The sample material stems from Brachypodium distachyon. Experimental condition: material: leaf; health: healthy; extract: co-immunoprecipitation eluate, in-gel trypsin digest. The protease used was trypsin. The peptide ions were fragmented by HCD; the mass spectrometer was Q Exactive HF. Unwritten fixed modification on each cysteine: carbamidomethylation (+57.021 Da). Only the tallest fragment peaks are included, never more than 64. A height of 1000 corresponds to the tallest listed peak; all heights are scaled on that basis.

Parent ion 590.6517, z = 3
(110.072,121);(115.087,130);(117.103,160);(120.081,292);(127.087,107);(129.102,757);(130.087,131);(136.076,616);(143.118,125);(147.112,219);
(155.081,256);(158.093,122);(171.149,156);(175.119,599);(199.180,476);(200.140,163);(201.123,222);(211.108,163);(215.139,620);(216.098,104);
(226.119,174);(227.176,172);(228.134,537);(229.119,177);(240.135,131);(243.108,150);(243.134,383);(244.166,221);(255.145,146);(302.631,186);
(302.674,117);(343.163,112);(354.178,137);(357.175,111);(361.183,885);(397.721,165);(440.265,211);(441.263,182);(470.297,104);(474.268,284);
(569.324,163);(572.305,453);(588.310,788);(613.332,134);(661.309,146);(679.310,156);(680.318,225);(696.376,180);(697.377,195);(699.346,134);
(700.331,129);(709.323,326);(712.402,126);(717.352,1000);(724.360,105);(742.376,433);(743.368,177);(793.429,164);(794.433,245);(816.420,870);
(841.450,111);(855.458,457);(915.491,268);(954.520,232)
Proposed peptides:
  LENQKEIVVENIGER (secure)
Mods: none | Chemical formula: C75H128N22O27 | Explained intensity: 54% | Cleavages seen: 11 of 14 | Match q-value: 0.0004 | Protein's organism: Brachypodium distachyon | Observed mass: 1768.933 Da
Marked peaks: 175.119 = y1 +R, 361.183 = y3 +GE, 474.268 = y4 +I, 588.310 = y5 +N, 717.352 = y6 +E, 816.420 = y7 +V, 915.491 = y8 +V, 243.134 = b2 +LE, 357.175 = b3 +N, 613.332 = b5 +QK, 742.376 = b6 +E, 855.458 = b7 +I, 954.520 = b8 +V, 158.093 = y1-NH3, 699.346 = y6-H2O, 700.331 = y6-NH3, 724.360 = b6-H2O, 696.376 = b12-H2O++, 215.139 = a2, 200.140 = NI-CO internal, 201.123 = VE-CO internal, 211.108 = VE-H2O internal, 228.134 = NI internal, 229.119 = VE internal, 243.108 = NQ internal, 343.163 = VEN internal, 470.297 = KEIV internal